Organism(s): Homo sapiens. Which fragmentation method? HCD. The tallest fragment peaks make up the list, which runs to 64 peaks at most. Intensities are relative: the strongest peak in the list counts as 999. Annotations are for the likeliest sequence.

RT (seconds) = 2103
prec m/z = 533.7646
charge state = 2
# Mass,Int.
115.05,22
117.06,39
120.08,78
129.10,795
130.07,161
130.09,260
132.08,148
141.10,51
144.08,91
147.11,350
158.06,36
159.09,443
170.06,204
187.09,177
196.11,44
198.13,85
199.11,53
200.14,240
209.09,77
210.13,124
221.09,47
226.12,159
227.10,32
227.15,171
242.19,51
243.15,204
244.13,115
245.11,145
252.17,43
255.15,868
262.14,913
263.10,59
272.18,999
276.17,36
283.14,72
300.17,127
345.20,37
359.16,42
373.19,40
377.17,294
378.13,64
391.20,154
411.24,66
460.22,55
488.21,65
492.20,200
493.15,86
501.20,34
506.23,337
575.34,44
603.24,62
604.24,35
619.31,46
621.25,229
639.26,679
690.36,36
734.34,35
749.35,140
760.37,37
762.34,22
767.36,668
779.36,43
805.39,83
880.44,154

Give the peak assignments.
- 272.18: a2
- 262.14: y2
- 129.10: y1-H2O
- 639.26: y5
- 767.36: y6
- 159.09: imm W
- 147.11: y1
- 506.23: internal-KFDD
- 377.17: y3
- 130.09: y1-NH3
- 621.25: y5-H2O
- 492.20: y4
- 391.20: internal-KFD
- 880.44: y7
- 245.11: y2-NH3
- 749.35: y6-H2O
- 300.17: b2
- 244.13: y2-H2O
- 805.39: b6
- 120.08: imm F
- 411.24: b3-NH3
- 378.13: internal-FDD
- 263.10: internal-FD
- 242.19: internal-IK
- 575.34: b4
- 359.16: y3-H2O
- 276.17: internal-KF
- 690.36: b5

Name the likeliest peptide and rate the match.
WIKFDDDK
How sure: confident, 99%

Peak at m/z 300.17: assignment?
m/z 300.17 corresponds to b2, i.e. the first 2 residues (WI), charge 1+.